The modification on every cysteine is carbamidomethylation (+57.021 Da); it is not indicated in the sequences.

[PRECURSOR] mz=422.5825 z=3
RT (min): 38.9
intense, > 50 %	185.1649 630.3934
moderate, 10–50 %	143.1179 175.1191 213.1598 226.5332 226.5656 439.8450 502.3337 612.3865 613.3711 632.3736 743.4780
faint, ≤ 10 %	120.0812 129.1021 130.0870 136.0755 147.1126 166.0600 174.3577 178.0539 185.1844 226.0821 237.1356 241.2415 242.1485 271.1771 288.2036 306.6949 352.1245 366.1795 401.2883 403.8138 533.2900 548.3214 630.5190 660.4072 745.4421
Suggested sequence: GLLQGHSATLLR
Estimated confidence: confident, 99%
Modifications: none | Backbone bonds with an ion: 6 of 11 | Stretches of unproven order: G1-L2, L3-H6, S7-A8
Assigned peaks: {"a2": 143.1179, "y1": 175.1191, "y2-NH3": 271.1771, "y2": 288.2036, "y3": 401.2883, "y4": 502.3337, "y10++": 548.3214, "y6": 660.4072}

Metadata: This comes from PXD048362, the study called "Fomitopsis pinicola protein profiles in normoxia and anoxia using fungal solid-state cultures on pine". The specimen is from Fomitopsis pinicola. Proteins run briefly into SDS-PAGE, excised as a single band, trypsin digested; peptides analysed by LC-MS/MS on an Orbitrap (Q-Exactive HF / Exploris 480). For digestion, trypsin was used. Run on Orbitrap Exploris 480.